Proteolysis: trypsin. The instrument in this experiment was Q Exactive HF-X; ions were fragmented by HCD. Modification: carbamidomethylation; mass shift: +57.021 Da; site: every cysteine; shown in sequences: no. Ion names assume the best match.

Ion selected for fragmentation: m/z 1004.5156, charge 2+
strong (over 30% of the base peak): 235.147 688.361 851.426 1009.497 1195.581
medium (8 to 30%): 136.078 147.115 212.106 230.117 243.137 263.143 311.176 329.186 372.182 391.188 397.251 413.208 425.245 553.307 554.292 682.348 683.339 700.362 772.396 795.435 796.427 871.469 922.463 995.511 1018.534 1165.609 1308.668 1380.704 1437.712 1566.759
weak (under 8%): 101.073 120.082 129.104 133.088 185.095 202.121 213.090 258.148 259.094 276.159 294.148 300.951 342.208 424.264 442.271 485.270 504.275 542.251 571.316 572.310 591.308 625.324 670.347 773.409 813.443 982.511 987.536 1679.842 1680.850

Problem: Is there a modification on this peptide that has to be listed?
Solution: No, nothing to report.

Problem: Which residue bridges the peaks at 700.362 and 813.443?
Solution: Subtraction gives 113.081, which matches the residue mass of leucine or isoleucine (L/I) (113.084).

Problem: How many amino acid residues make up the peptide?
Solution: A total of 17 residues.

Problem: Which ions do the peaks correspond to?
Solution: y6 at 688.361, y9 at 1009.497, y10 at 1195.581, y7 at 851.426, b2 at 230.117, Y immonium at 136.078, b3-H2O at 311.176, y8 at 922.463, b3 at 329.186, b6-NH3 at 683.339, b5-NH3 at 554.292, b4-NH3 at 425.245, y11 at 1308.668, b2-H2O at 212.106, internal LE at 243.137, internal LEE at 372.182, y3 at 391.188, prec-H2O^2+ at 995.511, internal PSLD at 413.208, y12 at 1437.712, b7-NH3 at 796.427, y13 at 1566.759, b6 at 700.362, b7-H2O at 795.435, y1 at 147.115, b6-H2O at 682.348, b5-H2O at 553.307, y2 at 276.159, y6-H2O at 670.347, b7 at 813.443, y14 iso1 at 1680.850, internal EE at 259.094, b4 at 442.271, y5 at 591.308, b4-H2O at 424.264, y2-H2O at 258.148, internal PSLDE at 542.251, y14 at 1679.842, internal PS at 185.095, y4 at 504.275, b5 at 571.316, a2 at 202.121, internal VLE at 342.208, b8-NH3 at 982.511, a1 at 101.073, b2-NH3 at 213.090, y1-H2O at 129.104, internal LEEL at 485.270

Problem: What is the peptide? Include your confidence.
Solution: QTVLEELWSAYPSLDEK (prob. 99%)

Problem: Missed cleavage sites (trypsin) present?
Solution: Zero missed sites.

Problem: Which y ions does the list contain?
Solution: y1, y2, y3, y4, y5, y6, y7, y8, y9, y10, y11, y12, y13 and y14.

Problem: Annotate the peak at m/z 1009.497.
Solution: The ion observed at m/z 1009.497 is y9. It represents the last 9 residues (SAYPSLDEK), charge 1+.

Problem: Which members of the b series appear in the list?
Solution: b2, b3, b4, b5, b6 and b7.